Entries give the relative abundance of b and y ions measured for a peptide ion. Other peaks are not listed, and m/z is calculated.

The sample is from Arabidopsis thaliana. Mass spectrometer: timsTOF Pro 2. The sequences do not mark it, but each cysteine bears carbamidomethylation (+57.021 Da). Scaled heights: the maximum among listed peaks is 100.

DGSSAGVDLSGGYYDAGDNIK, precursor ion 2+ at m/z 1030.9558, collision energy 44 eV
  418.1569 <77.2> b5
  475.1783 <100.0> b6
  546.2882 <40.0> y5
  574.2467 <38.9> b7
  689.2737 <43.9> b8
  802.3577 <31.7> b9
  889.3898 <16.7> b10
  895.4156 <35.0> y8
  1115.5004 <48.3> y10
  1166.4960 <35.0> b13
  1172.5219 <43.3> y11
  1259.5538 <30.0> y12
  1487.6649 <10.0> y14

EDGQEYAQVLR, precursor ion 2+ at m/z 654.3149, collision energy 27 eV
  288.2030 <41.4> y2
  302.0983 <60.0> b3
  387.2714 <77.9> y3
  430.1569 <68.9> b4
  515.3300 <100.0> y4
  559.1995 <80.0> b5
  586.3671 <77.9> y5
  722.2628 <20.0> b6
  749.4305 <65.5> y6
  793.2999 <84.1> b7
  878.4730 <62.7> y7
  921.3585 <91.0> b8
  1020.4269 <69.7> b9
  1063.5531 <62.7> y9

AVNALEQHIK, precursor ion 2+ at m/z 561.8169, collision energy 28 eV
  285.1557 <45.9> b3
  356.1928 <82.0> b4
  525.3143 <69.7> y4
  654.3569 <68.0> y5
  767.4410 <100.0> y6
  838.4781 <72.1> y7
  952.5211 <42.6> y8

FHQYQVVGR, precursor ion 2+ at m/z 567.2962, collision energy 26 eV
  285.1346 <33.0> b2
  331.2088 <43.1> y3
  413.1932 <60.6> b3
  558.3358 <46.3> y5
  704.3151 <60.1> b5
  721.3992 <67.0> y6
  803.3835 <47.9> b6
  849.4577 <100.0> y7
  902.4519 <26.1> b7

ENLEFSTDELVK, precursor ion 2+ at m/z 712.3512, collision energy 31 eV
  357.1768 <85.8> b3
  359.2653 <67.0> y3
  486.2195 <43.2> b4
  603.3348 <100.0> y5
  633.2878 <70.5> b5
  704.3825 <15.3> y6
  791.4146 <52.3> y7
  938.4829 <50.6> y8
  1067.5255 <27.8> y9
  1180.6096 <13.1> y10

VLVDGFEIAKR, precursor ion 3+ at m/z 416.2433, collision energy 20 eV
  382.2267 <40.2> y6++
  410.7374 <48.7> y7++
  487.3351 <25.8> y4
  517.7851 <37.7> y9++
  574.3271 <100.0> y10++
  616.3777 <21.8> y5
  631.3450 <19.5> b6
  760.3876 <12.2> b7
  763.4461 <17.3> y6
  820.4676 <22.7> y7
  935.4945 <33.4> y8

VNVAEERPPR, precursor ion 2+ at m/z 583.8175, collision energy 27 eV
  369.2245 <45.0> y3
  384.2242 <88.5> b4
  513.2667 <74.0> b5
  525.3256 <100.0> y4
  642.3093 <90.8> b6
  654.3682 <85.5> y5
  783.4108 <68.7> y6
  798.4105 <45.8> b7

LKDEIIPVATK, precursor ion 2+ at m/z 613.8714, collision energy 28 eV
  515.3188 <72.5> y5
  628.4028 <99.0> y6
  712.4240 <82.7> b6
  741.4869 <100.0> y7
  908.5452 <56.1> b8
  979.5823 <50.0> b9
  985.5565 <54.1> y9

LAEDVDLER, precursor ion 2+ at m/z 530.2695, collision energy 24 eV
  304.1616 <38.6> y2
  417.2456 <27.7> y3
  429.1980 <23.4> b4
  532.2725 <46.1> y4
  631.3409 <21.6> y5
  746.3679 <70.6> y6
  875.4105 <100.0> y7
  946.4476 <33.7> y8

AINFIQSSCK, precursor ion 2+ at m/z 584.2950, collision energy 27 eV
  299.1714 <9.4> b3
  446.2398 <55.4> b4
  481.2075 <100.0> y4
  609.2661 <70.5> y5
  722.3502 <45.3> y6
  869.4186 <42.5> y7
  983.4615 <67.6> y8